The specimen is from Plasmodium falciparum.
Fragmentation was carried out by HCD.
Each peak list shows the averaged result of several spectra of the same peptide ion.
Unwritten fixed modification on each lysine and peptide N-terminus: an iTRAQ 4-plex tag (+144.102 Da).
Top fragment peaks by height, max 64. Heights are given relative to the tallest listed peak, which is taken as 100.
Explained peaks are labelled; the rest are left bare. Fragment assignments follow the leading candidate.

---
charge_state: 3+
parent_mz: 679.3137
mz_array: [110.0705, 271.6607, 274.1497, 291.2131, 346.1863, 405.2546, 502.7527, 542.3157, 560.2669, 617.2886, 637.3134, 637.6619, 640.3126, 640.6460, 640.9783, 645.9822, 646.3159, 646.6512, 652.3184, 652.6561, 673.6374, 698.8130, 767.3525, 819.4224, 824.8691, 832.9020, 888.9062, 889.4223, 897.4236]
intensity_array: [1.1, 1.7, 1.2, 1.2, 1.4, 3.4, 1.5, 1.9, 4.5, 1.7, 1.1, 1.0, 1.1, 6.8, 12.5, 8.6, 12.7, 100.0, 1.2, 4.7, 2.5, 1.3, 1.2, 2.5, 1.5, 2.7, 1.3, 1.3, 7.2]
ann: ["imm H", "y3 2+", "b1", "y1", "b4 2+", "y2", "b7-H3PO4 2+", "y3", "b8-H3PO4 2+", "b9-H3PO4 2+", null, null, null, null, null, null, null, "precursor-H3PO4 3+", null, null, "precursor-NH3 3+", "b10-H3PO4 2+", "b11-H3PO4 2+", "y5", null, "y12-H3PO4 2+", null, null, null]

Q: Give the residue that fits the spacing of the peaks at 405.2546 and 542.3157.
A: That is a gap of 137.0611, so it matches histidine (H) (residue mass 137.0589).

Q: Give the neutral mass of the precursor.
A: Multiplying (m/z − 1.00728) by 3 gives a neutral mass of 2034.919 Da.

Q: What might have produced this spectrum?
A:
- EFNRFPS[+79.9663]DNYHNK, 0.99

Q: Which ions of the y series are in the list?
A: y1, y2, y3 and y5.

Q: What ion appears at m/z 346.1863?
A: Identity of m/z 346.1863: b4 2+ - the first 4 residues (EFNR), charge 2+.

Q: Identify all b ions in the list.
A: b1 and b4.